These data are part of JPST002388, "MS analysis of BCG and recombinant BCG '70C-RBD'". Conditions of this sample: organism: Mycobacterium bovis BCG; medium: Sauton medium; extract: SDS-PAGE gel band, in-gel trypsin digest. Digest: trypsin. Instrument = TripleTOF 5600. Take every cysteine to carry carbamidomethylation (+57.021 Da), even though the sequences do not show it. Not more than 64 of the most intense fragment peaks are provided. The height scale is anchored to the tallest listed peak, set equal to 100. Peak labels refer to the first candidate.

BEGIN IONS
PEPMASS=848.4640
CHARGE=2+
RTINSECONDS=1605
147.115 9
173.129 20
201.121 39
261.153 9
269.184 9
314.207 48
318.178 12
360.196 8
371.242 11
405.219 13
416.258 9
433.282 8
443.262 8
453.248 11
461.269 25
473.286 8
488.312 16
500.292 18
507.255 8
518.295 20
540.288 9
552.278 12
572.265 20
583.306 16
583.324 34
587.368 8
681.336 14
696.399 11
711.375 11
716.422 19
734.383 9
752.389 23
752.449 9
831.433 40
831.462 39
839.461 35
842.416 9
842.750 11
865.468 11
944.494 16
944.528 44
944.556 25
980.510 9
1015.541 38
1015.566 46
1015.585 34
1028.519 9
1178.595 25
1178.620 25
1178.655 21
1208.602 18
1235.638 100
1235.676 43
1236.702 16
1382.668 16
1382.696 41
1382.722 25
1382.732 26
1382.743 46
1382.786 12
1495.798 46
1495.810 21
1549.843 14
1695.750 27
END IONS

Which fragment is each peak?
147.12 y1 +K, 488.31 y4 +DLL, 587.37 y5 +V, 716.42 y6 +E, 831.43 y7 +D, 944.53 y8 +L, 1015.57 y9 +A, 1178.62 y10 +Y, 1235.64 y11 +G, 1382.72 y12 +F, 1495.81 y13 +L, 201.12 b2 +SL, 314.21 b3 +L, 461.27 b4 +F, 518.30 b5 +G, 752.39 b7 +YA, 865.47 b8 +L, 980.51 b9 +D, 1208.60 b11 +EV, 1549.84 b14 +DLL, 443.26 b4-H2O, 500.29 b5-H2O, 734.38 b7-H2O, 173.13 a2, 433.28 a4, 839.46 precursor-H2O(2+), 318.18 internal-LFG

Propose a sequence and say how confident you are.
SLLFGYALDEVDLLK
Certainty: confident

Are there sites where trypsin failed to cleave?
No, none.

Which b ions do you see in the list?
b2, b3, b4, b5, b7, b8, b9, b11 and b14.

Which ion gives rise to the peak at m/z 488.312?
At m/z 488.312 the ion is y4, which denotes the last 4 residues (DLLK), charge 1+.

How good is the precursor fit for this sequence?
Calculation gives m/z 848.4638, hence an error of +0.2 ppm.